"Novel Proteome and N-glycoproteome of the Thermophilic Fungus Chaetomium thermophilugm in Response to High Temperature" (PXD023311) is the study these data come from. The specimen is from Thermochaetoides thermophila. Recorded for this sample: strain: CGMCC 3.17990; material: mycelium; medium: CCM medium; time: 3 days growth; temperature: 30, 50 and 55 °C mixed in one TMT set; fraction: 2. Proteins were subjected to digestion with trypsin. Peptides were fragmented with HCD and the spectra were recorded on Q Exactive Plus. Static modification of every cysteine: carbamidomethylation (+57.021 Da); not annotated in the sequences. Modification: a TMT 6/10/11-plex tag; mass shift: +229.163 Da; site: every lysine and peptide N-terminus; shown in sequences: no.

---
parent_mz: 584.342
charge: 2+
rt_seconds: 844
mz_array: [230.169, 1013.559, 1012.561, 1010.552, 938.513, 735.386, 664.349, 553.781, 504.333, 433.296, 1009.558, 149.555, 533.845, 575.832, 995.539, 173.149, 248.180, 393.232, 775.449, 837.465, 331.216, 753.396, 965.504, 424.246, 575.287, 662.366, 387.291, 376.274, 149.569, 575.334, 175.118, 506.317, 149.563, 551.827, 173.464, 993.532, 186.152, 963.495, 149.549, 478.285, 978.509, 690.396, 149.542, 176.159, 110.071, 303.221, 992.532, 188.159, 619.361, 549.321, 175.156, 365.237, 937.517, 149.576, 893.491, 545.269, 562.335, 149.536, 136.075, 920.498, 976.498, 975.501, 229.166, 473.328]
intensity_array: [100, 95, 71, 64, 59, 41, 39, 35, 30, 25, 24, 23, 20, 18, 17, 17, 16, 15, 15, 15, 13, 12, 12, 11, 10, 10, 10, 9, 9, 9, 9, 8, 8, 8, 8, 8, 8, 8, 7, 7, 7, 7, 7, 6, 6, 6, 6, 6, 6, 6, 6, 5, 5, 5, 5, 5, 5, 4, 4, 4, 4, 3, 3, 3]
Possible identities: {"TFADAGK": 0.99}
Mods: only the fixed ones
Formula: C47[13C]8H88N10[15N]2O15
Calculated mass: 1166.6701 Da
Cleavages seen: 6 of 6
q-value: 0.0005
Protein match: Vps41 beta-propeller domain-containing protein (CTHT_0020120, G0S390)
Protein positions: 761-767
Organism: Chaetomium thermophilum
Precursor neutral mass: 1166.669 Da
Peak identities:
376.274: y(1)
433.296: y(2)
504.333: y(3)
619.361: y(4)
690.396: y(5)
837.465: y(6)
331.216: b(1)
478.285: b(2)
549.321: b(3)
664.349: b(4)
735.386: b(5)
303.221: a(1)
575.334: precursor-H2O²⁺
575.832: precursor-NH3²⁺
230.169: intact tag